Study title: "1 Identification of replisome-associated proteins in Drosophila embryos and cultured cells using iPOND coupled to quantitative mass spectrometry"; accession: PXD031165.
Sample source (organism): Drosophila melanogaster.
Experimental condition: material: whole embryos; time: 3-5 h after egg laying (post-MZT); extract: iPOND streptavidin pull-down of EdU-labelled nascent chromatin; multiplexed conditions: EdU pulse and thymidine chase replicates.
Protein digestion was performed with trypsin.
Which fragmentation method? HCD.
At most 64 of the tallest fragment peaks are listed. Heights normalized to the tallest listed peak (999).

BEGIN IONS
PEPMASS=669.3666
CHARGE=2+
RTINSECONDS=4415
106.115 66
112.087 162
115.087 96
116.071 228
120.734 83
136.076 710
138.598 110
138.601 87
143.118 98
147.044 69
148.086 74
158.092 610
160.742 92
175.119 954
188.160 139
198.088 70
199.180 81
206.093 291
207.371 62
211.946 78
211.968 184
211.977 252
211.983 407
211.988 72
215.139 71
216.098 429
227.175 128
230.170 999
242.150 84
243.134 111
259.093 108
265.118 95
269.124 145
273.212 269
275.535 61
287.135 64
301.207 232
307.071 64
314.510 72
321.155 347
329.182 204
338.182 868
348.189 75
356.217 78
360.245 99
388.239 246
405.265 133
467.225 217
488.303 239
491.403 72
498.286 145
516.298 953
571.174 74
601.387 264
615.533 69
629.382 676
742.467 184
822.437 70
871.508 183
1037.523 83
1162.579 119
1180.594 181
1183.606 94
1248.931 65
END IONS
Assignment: (+229.16)-ASQLLEEYR
Conf.: almost certain
Modifications: a TMT 6/10/11-plex tag on the N-terminus; Calculated monoisotopic mass: 1336.7190 Da; Error: -0.2 ppm; Matched intensity: 72%; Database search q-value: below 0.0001; Species: Drosophila melanogaster; Measured neutral mass: 1336.719 Da; Order not shown by the fragments: none
Peaks accounted for: 175.119 (y1), 338.182 (y2), 467.225 (y3), 822.437 (y6), 1037.523 (y8), 301.207 (b1), 388.239 (b2), 516.298 (b3), 629.382 (b4), 742.467 (b5), 871.508 (b6), 158.092 (y1-NH3), 321.155 (y2-NH3), 498.286 (b3-H2O), 273.212 (a1), 360.245 (a2), 488.303 (a3), 601.387 (a4), 198.088 (internal-SQ-H2O), 199.180 (internal-LL-CO), 215.139 (internal-LE-CO), 216.098 (internal-SQ), 227.175 (internal-LL), 242.150 (internal-QL), 243.134 (internal-LE), 259.093 (internal-EE), 329.182 (internal-SQL), 356.217 (internal-LLE), 112.087 (immonium R-NH3), 136.076 (immonium Y), 230.170 (cleaved tag)